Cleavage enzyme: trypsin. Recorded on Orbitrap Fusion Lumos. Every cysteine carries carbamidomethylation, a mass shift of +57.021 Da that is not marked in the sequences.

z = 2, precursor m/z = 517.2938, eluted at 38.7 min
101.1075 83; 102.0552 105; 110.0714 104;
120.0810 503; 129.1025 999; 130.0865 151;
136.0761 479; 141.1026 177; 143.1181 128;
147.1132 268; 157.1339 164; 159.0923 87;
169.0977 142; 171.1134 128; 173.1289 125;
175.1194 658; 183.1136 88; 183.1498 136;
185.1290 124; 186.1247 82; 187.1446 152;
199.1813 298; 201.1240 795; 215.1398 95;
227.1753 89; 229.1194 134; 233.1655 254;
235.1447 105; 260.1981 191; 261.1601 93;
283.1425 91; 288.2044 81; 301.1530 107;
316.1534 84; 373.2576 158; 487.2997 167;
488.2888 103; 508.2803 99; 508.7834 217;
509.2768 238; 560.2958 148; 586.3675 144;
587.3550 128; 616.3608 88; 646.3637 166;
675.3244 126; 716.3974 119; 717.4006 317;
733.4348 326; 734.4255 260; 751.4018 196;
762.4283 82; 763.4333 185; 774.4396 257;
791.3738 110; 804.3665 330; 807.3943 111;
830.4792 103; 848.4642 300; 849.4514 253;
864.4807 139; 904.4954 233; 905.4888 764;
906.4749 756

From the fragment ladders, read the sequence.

The neutral mass of the precursor (m/z 517.2938, 2+) is 1032.573 Da.

y ladder as read from the C-terminus, with water plus a proton (19.018) as the base:
y1 175.1194: +156.1016 = R
y3 373.2576: +198.1382 = a gap consistent with V + V
y4 487.2997: +114.0421 = N
y5 586.3675: +99.0678 = V
y6 733.4348: +147.0673 = F
y7 848.4642: +115.0294 = a gap consistent with D
y8 905.4888: +57.0246 = G
Mass difference, last y ion to MH+: 128.09 = K

Here is the b series, read from the N-terminus and starting from a proton (1.007):
b2 186.1247: +185.1174 = a gap consistent with G + K
b3 301.1530: +115.0283 = a gap consistent with D

These steps get as far as KG<115.0283>FVN<198.1382>R, leaving the gaps open.

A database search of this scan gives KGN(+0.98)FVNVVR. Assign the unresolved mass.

The gap of 115.0283 is N(+0.98), calculated 115.027.
The gap of 198.1382 is VV, calculated 198.137.
The peptide's calculated mass is 1032.572 Da.

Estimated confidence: 0.90
Alternative assignments: KGNFVN(+0.98)VVR, probability 0.10
Ion assignments (first sequence):
ion	m/z
y8	905.4888
y1	175.1194
imm(F)	120.0810
y6	733.4348
y7	848.4642
precursor-NH3^2	508.7834
y4	487.2997
y3	373.2576
y5	586.3675
b2-NH3	169.0977
b3	301.1530
b3-H2O	283.1425
a1	101.1075
b2	186.1247